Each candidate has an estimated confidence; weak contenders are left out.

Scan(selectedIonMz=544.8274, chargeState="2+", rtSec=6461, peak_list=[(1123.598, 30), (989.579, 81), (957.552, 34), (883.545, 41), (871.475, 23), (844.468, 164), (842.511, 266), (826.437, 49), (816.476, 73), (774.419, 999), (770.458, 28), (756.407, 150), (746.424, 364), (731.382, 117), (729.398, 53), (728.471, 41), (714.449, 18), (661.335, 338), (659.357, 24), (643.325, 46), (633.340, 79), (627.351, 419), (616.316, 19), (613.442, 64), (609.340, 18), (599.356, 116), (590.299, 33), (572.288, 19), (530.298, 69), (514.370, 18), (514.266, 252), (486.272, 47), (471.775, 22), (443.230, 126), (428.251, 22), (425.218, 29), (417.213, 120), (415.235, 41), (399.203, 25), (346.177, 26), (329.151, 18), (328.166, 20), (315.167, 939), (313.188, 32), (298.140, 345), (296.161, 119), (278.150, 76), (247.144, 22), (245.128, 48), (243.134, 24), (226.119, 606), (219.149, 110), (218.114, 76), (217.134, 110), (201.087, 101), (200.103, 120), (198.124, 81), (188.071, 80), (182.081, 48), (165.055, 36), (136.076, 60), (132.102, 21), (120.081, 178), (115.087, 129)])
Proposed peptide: VFNDVRLLL (fairly high)
Modifications: none; Calculated mass: 1087.6390 Da; Mass error: +1.2 ppm; Backbone bonds with an ion: 8 of 8; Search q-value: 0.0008; Precursor neutral mass: 1087.640 Da; Stretches of unproven order: none
Fragment ions: immonium F (120.081) | y1 (132.102) | a2 (219.149) | b2 (247.144) | y4 (514.370) | y5 (613.442) | y6 (728.471) | b6 (731.382) | a7 (816.476) | y7 (842.511) | b7 (844.468) | b8 (957.552) | y8 (989.579)

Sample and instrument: Sampled organism(s): Homo sapiens. Experimental condition: material: primary tumor tissue (colon); clinical group: colorectal adenocarcinoma; extract: HLA class I peptides (W6/32 immunoprecipitation). No protease was used to prepare these peptides. MS/MS acquired on Orbitrap Ascend.